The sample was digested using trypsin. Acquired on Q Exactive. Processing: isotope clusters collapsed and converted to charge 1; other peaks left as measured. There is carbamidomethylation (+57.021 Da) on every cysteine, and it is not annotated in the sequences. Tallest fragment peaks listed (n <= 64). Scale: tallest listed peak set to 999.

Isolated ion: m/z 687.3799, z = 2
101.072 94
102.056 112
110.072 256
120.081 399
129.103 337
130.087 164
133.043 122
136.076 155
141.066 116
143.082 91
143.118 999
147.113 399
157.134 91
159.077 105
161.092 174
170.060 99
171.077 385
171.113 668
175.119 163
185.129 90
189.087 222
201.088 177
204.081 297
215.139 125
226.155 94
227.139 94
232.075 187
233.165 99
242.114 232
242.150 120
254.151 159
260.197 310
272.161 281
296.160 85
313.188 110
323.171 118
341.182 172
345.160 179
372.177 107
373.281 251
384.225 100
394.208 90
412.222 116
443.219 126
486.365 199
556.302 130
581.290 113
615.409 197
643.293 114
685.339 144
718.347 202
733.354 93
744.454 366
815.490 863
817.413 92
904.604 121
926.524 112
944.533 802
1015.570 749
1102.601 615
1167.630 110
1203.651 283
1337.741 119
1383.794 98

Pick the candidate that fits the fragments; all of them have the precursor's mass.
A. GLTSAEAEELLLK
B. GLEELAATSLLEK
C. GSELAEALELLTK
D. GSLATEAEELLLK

Answer: A, GLTSAEAEELLLK.

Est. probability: 99%
Ions assigned:
a2	143.118
y7	815.490
y8	944.533
y9	1015.570
b2	171.113
y10	1102.601
y1	147.113
internal TS-H2O	171.077
y6	744.454
y1-H2O	129.103
y2	260.197
y11	1203.651
b3	272.161
y3	373.281
internal TS	189.087
y4	486.365
y5	615.409
internal AE	201.088
internal TS-CO	161.092
b4-H2O	341.182
y1-NH3	130.087
b3-H2O	254.151
internal LT	215.139
b5-H2O	412.222
internal SA-H2O	141.066
Imm-E	102.056
y8-H2O	926.524
internal EEL	372.177
internal SA	159.077